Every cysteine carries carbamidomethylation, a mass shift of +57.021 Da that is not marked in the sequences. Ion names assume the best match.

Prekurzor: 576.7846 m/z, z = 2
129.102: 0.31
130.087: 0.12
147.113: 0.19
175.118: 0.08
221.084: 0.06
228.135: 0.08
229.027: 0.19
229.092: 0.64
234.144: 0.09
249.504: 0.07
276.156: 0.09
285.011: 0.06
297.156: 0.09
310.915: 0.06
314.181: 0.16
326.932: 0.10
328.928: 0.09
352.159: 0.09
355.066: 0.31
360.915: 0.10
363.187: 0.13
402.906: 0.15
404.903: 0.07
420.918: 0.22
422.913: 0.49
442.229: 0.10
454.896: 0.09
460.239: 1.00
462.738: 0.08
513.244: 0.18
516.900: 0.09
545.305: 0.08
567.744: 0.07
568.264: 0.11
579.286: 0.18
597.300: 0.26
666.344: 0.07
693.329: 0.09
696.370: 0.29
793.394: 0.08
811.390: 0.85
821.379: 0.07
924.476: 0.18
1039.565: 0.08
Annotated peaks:
  147.113 y1
  276.156 y2
  363.187 y3
  460.239 y4
  597.300 y5
  696.370 y6
  811.390 y7
  924.476 y8
  462.738 y8++
  229.092 b3
  693.329 b7
  129.102 y1-H2O
  130.087 y1-NH3
  442.229 y4-H2O
  579.286 y5-H2O
  568.264 precursor-NH3++
  228.135 NI internal
  352.159 DVH internal
Peptide call: GGNIDVHPSEK (99%)
Modifications: none; Formula: C48H77N15O18; Monoisotopic mass: 1151.5571 Da; Protein match: Kinesin-associated protein 3 (KIFAP3, Q92845); Location: 15-25; Neutral mass: 1151.555 Da

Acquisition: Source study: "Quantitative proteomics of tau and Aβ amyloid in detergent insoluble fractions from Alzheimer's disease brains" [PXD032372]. The sample is from Homo sapiens. Sarkosyl-insoluble pellets from frontal cortex of Alzheimer's disease brains were analysed by quantitative proteomics to measure amyloid-beta and tau peptides and their modifications. All runs are from AD brains; there is no control group. Experimental condition: material: frontal cortex; clinical group: Alzheimer's disease. Proteins were cut into peptides with trypsin. MS2 spectra: HCD, acquired on Orbitrap Eclipse.